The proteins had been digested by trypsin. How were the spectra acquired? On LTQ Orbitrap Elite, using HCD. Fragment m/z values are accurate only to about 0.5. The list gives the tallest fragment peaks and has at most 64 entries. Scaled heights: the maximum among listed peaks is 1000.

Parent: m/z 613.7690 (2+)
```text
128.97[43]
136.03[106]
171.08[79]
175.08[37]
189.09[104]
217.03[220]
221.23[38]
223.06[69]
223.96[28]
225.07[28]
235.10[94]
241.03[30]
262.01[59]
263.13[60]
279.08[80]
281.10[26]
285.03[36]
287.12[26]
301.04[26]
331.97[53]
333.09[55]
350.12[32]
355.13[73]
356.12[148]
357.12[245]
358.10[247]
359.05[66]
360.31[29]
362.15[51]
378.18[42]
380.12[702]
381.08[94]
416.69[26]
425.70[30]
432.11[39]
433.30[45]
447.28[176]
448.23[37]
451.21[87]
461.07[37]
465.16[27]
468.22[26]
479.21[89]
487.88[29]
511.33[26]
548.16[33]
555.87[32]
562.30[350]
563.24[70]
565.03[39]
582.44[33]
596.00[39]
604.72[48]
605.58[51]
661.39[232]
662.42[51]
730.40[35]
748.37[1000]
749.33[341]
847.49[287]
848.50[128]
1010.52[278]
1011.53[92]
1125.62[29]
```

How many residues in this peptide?
Residue count: 11.

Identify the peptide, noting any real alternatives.
TDM(diox)VSVDNASR
Reliability: 90%

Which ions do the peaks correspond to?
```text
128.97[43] [none]
136.03[106] [none]
171.08[79] [none]
175.08[37] [y(1)]
189.09[104] [a(2)]
217.03[220] [b(2)]
221.23[38] [none]
223.06[69] [none]
223.96[28] [none]
225.07[28] [none]
235.10[94] [none]
241.03[30] [none]
262.01[59] [none]
263.13[60] [none]
279.08[80] [none]
281.10[26] [none]
285.03[36] [none]
287.12[26] [none]
301.04[26] [none]
331.97[53] [none]
333.09[55] [none]
350.12[32] [none]
355.13[73] [none]
356.12[148] [none]
357.12[245] [none]
358.10[247] [none]
359.05[66] [none]
360.31[29] [none]
362.15[51] [b(3)-H2O]
378.18[42] [none]
380.12[702] [b(3)]
381.08[94] [b(3) 13C]
416.69[26] [none]
425.70[30] [none]
432.11[39] [none]
433.30[45] [none]
447.28[176] [y(4)]
448.23[37] [y(4) 13C]
451.21[87] [a(4)]
461.07[37] [none]
465.16[27] [none]
468.22[26] [none]
479.21[89] [b(4)]
487.88[29] [none]
511.33[26] [none]
548.16[33] [b(5)-H2O]
555.87[32] [none]
562.30[350] [y(5)]
563.24[70] [none]
565.03[39] [none]
582.44[33] [none]
596.00[39] [none]
604.72[48] [none]
605.58[51] [none]
661.39[232] [y(6)]
662.42[51] [y(6) 13C]
730.40[35] [y(7)-H2O]
748.37[1000] [y(7)]
749.33[341] [y(7) 13C]
847.49[287] [y(8)]
848.50[128] [y(8) 13C]
1010.52[278] [y(9)]
1011.53[92] [y(9) 13C]
1125.62[29] [y(10)]
```

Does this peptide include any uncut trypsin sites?
Count: 0.